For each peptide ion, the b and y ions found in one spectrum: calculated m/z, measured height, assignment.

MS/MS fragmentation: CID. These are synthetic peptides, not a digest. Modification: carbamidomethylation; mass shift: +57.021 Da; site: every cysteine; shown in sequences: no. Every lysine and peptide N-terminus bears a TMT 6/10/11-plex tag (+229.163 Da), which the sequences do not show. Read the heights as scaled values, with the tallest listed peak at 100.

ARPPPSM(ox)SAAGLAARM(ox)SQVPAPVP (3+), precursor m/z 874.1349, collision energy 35
"312.192","2" [y(3)]
"480.282","8" [y(5)]
"579.350","2" [y(6)]
"691.377","4" [b(12) 2+]
"726.895","4" [b(13) 2+]
"762.414","2" [b(14) 2+]
"840.464","1" [b(15) 2+]
"913.982","1" [b(16) 2+]
"957.498","2" [b(17) 2+]
"1021.527","15" [b(18) 2+]
"1071.062","100" [b(19) 2+]
"1140.603","1" [b(9)]
"1155.106","46" [b(21) 2+]
"1239.651","2" [y(12)]
"1253.167","13" [b(23) 2+]

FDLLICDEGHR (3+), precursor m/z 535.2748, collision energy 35
"156.593","1" [y(2) 2+]
"175.119","6" [y(1)]
"185.103","2" [y(3) 2+]
"249.625","3" [y(4) 2+]
"307.138","3" [y(5) 2+]
"312.178","4" [y(2)]
"369.199","15" [y(3)]
"377.239","4" [b(1)]
"387.153","31" [y(6) 2+]
"443.695","46" [y(7) 2+]
"492.266","32" [b(2)]
"498.242","22" [y(4)]
"500.237","13" [y(8) 2+]
"556.779","8" [y(9) 2+]
"605.350","46" [b(3)]
"613.269","40" [y(5)]
"614.293","16" [y(10) 2+]
"715.353","15" [b(10) 2+]
"718.434","100" [b(4)]
"773.299","77" [y(6)]
"831.518","34" [b(5)]
"886.384","25" [y(7)]
"991.548","1" [b(6)]
"999.468","2" [y(8)]
"1106.575","2" [b(7)]
"1292.639","1" [b(9)]

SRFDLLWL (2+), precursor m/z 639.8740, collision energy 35
"317.202","1" [b(1)]
"318.181","8" [y(2)]
"368.203","42" [b(4) 2+]
"424.745","12" [b(5) 2+]
"431.265","2" [y(3)]
"473.303","3" [b(2)]
"481.287","42" [b(6) 2+]
"544.349","4" [y(4)]
"574.327","100" [b(7) 2+]
"620.372","3" [b(3)]
"735.399","11" [b(4)]
"848.483","6" [b(5)]
"961.567","33" [b(6)]
"962.546","18" [y(7)]
"1147.646","2" [b(7)]

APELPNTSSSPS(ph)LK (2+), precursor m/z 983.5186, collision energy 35
"301.207","7" [b(1)]
"376.276","57" [y(1)]
"398.260","5" [b(2)]
"489.360","24" [y(2)]
"507.757","6" [y(7) 2+]
"527.303","24" [b(3)]
"558.281","42" [y(8) 2+]
"615.302","9" [y(9) 2+]
"640.387","33" [b(4)]
"656.358","16" [y(3)]
"663.829","6" [y(10) 2+]
"720.371","14" [y(11) 2+]
"737.440","16" [b(5)]
"753.411","16" [y(4)]
"784.892","39" [y(12) 2+]
"833.419","13" [y(13) 2+]
"840.443","17" [y(5)]
"851.482","21" [b(6)]
"927.475","49" [y(6)]
"952.530","100" [b(7)]
"1014.507","10" [y(7)]
"1039.562","7" [b(8)]
"1115.555","6" [y(8)]
"1126.594","10" [b(9)]
"1213.626","37" [b(10)]
"1229.598","16" [y(9)]
"1310.679","8" [b(11)]
"1326.650","14" [y(10)]
"1439.734","5" [y(11)]
"1477.677","2" [b(12)]
"1568.777","10" [y(12)]
"1590.761","11" [b(13)]
"1665.830","6" [y(13)]